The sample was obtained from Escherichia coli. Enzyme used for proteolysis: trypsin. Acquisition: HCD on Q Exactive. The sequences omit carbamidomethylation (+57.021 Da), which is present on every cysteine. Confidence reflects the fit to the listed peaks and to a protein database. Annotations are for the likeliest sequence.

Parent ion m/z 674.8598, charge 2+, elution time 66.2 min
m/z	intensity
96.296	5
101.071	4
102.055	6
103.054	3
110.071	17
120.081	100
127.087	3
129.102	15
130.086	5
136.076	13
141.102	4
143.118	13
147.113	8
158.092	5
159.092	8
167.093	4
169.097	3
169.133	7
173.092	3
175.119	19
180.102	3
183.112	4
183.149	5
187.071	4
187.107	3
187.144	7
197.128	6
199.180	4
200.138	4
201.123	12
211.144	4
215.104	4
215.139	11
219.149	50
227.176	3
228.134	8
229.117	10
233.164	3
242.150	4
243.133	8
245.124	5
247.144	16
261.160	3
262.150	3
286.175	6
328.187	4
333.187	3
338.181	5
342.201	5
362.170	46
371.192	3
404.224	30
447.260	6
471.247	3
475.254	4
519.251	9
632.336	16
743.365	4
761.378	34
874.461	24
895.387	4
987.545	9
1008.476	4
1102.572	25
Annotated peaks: y1 = 175.119 | y2 = 262.150 | y3 = 333.187 | y4 = 404.224 | y5 = 519.251 | y6 = 632.336 | y7 = 761.378 | y8 = 874.461 | y9 = 987.545 | y10 = 1102.572 | b2 = 247.144 | b3 = 362.170 | b4 = 475.254 | y1-17 = 158.092 | y2-17 = 245.124 | y7-18 = 743.365 | a2 = 219.149 | a4 = 447.260 | int. DA = 187.071 | int. VD-28 = 187.107 | int. LI-28 = 199.180 | int. DL-28 = 201.123 | int. VD = 215.104 | int. IE-28 = 215.139 | int. LI = 227.176 | int. DL = 229.117 | int. IE = 243.133 | int. VDL = 328.187 | int. DLI = 342.201 | int. IDAA = 371.192 | int. DLIE = 471.247 | Imm-E = 102.055 | Imm-F = 120.081
Candidate peptides: {"FVDLIEIDAASR": 0.99}
Mods: none | Formula: C60H97N15O20 | Calculated monoisotopic mass: 1347.7034 Da | Cleavages seen: 10 of 11 | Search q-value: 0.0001 | Source protein: DNA polymerase III subunit tau (dnaX, P06710) | Observed mass: 1347.705 Da | Order not fixed by the main ion series: F1-V2